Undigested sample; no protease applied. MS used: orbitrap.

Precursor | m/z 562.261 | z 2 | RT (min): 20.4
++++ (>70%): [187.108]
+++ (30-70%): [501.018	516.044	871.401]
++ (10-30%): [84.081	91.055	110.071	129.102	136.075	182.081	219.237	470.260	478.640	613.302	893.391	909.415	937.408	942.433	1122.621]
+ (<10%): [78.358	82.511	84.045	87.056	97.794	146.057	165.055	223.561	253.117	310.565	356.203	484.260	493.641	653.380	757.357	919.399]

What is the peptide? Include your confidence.
RAQQESGNAY
How sure: 0.99

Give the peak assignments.
84.045 (immonium E-H2O); 87.056 (immonium N); 136.075 (immonium Y); 182.081 (y1); 253.117 (y2); 356.203 (b3); 484.260 (b4); 613.302 (b5); 757.357 (b7); 871.401 (b8); 942.433 (b9)

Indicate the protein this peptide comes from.
Testis-expressed protein 15 (TEX15, Q9BXT5), residues 180 to 189.